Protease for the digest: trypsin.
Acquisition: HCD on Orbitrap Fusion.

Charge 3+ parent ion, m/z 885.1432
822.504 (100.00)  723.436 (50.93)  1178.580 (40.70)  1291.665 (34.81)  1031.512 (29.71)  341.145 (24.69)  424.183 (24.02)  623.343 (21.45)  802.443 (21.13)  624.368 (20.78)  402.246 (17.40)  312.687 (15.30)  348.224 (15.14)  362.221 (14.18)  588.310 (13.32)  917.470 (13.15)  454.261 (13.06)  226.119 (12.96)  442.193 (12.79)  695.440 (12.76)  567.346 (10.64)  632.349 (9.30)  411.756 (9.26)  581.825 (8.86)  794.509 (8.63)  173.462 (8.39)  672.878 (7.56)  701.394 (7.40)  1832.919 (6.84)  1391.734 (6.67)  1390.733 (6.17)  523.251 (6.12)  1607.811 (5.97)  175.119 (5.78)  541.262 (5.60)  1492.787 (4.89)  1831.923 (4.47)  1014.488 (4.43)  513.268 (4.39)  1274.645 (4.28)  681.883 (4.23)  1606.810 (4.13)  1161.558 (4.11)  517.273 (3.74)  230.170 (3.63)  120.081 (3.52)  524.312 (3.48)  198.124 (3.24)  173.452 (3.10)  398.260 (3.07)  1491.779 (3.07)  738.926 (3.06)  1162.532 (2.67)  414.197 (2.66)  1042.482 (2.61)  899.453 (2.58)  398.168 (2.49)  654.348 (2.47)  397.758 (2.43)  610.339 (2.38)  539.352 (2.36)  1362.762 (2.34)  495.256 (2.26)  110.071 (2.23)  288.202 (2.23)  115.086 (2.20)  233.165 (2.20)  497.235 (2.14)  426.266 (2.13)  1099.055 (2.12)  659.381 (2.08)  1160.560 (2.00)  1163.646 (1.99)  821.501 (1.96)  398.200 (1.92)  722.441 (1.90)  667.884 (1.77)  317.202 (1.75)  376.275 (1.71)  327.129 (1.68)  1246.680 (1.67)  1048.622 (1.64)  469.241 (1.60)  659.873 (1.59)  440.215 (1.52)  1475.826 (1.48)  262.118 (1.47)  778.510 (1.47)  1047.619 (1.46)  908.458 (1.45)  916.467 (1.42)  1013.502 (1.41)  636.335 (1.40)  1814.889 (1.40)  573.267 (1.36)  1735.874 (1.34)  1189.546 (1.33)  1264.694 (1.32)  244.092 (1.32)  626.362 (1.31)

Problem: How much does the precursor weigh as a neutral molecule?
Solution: Multiplying (m/z − 1.00728) by 3 gives a neutral mass of 2652.408 Da.

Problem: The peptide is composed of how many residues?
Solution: Length: 22 residues.

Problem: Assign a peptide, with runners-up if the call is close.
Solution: (tmt)-SHIGVVPQDTVLFNDTIADNIR
P(correct): 99%

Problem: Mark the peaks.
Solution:
m/z 175.119: y1
m/z 288.202: y2
m/z 402.246: y3
m/z 517.273: y4
m/z 588.310: y5
m/z 701.394: y6
m/z 802.443: y7
m/z 917.470: y8
m/z 1031.512: y9
m/z 1178.580: y10
m/z 1291.665: y11
m/z 1390.733: y12
m/z 1491.779: y13
m/z 1606.810: y14
m/z 1831.923: y16
m/z 916.467: y16^2+
m/z 317.202: b1
m/z 454.261: b2
m/z 567.346: b3
m/z 624.368: b4
m/z 312.687: b4^2+
m/z 723.436: b5
m/z 362.221: b5^2+
m/z 822.504: b6
m/z 411.756: b6^2+
m/z 1047.619: b8
m/z 524.312: b8^2+
m/z 581.825: b9^2+
m/z 632.349: b10^2+
m/z 1362.762: b11
m/z 681.883: b11^2+
m/z 899.453: y8-H2O
m/z 1013.502: y9-H2O
m/z 1014.488: y9-NH3
m/z 1160.560: y10-H2O
m/z 1161.558: y10-NH3
m/z 1274.645: y11-NH3
m/z 1814.889: y16-NH3
m/z 623.343: b10-H2O^2+
m/z 672.878: b11-H2O^2+
m/z 426.266: a2
m/z 539.352: a3
m/z 695.440: a5
m/z 794.509: a6
m/z 198.124: int(PQ-CO)
m/z 226.119: int(PQ)
m/z 244.092: int(QD)
m/z 262.118: int(FN)
m/z 341.145: int(PQD)
m/z 414.197: int(IADN)
m/z 440.215: int(VPQD)
m/z 442.193: int(PQDT)
m/z 541.262: int(PQDTV)
m/z 654.348: int(PQDTVL)
m/z 110.071: immonium H
m/z 120.081: immonium F
m/z 230.170: intact tag
m/z 1048.622: b8 isotope
m/z 1391.734: y12 isotope
m/z 1492.787: y13 isotope
m/z 1607.811: y14 isotope
m/z 1832.919: y16 isotope

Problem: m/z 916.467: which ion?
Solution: You are looking at y16^2+ at m/z 916.467, which corresponds to the last 16 residues (PQDTVLFNDTIADNIR), charge 2+.

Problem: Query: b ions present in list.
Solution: b1, b2, b3, b4, b5, b6, b8, b9, b10 and b11.